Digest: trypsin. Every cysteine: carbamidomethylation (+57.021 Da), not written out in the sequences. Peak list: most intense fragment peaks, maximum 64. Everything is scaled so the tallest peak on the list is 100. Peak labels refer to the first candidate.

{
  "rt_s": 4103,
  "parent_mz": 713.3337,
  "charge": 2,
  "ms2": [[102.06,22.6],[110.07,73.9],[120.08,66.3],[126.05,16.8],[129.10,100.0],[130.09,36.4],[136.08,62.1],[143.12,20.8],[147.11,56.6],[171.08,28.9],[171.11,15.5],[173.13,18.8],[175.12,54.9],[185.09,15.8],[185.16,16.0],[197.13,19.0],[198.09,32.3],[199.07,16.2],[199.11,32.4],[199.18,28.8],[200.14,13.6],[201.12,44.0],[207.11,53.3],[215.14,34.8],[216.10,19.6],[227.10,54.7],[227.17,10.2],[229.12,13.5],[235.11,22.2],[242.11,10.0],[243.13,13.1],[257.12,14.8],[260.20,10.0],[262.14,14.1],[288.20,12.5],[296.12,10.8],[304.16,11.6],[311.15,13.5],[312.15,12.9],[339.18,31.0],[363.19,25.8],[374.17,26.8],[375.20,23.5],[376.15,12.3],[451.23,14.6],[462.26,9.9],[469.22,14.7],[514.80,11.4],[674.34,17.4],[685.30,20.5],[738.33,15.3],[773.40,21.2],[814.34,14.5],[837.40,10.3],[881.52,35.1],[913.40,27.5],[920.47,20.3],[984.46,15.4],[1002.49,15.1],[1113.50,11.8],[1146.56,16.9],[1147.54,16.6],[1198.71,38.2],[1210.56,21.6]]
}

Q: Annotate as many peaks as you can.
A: [(147.11, "y1 +K"), (262.14, "y2 +D"), (363.19, "y3 +T"), (462.26, "y4 +V"), (738.33, "y6 +M(+15.99)E"), (837.40, "y7 +V"), (984.46, "y8 +F"), (1113.50, "y9 +E"), (1210.56, "y10 +P"), (216.10, "b2 +QS"), (129.10, "y1-H2O"), (130.09, "y1-NH3"), (674.34, "y6-CH4SO"), (773.40, "y7-CH4SO"), (920.47, "y8-CH4SO"), (1146.56, "y10-CH4SO"), (198.09, "b2-H2O"), (199.07, "b2-NH3"), (296.12, "b3-NH3"), (374.17, "int(PEF)"), (376.15, "int(VM(+15.99)E)"), (102.06, "imm. E"), (120.08, "imm. F")]

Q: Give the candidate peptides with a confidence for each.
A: {"QSPEFVM(+15.99)EVTDK": "almost certain, 99%"}